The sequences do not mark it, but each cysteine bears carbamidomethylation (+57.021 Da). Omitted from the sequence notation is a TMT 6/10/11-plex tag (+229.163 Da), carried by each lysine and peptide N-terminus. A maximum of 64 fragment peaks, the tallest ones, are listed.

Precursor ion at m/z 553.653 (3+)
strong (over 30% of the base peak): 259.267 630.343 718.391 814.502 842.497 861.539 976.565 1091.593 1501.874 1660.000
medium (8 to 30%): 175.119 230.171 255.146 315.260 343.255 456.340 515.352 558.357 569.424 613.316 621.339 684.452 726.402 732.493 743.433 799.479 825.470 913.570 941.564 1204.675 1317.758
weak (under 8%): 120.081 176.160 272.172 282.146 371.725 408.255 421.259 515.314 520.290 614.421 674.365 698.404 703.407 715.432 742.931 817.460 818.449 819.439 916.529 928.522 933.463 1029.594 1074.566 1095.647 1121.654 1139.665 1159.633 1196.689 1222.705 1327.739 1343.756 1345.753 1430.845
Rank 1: ERDIVVPTTFPR (very strong)
Chemical formula: C72[13C]4H124N19[15N]O21; Intensity explained: 40%; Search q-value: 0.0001; Protein match: Uncharacterized protein YjqC (yjqC, O34423); Position in protein: 198-209; Taxon: Bacillus subtilis; Neutral mass: 1657.937 Da
Matched peaks: 120.08 = imm F, 175.12 = y1, 230.17 = intact tag, 255.15 = y2-NH3, 272.17 = y2, 515.31 = b2, 520.29 = y4, 613.32 = b3-NH3, 621.34 = y5, 630.34 = b3, 715.43 = a4, 718.39 = y6, 726.40 = b4-NH3, 743.43 = b4, 814.50 = a5, 817.46 = y7, 825.47 = b5-NH3, 842.50 = b5, 913.57 = a6, 916.53 = y8, 941.56 = b6, 1121.65 = b8-H2O, 1139.67 = b8, 1222.71 = b9-H2O

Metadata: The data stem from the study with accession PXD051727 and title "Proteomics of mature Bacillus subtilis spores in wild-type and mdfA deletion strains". The biological material was derived from Bacillus subtilis PY79. Sample conditions: strain: PY79; material: mature spores; extract: high pH reversed-phase peptide fraction; fraction: 4. Digestion was done with trypsin. Run on Orbitrap Fusion.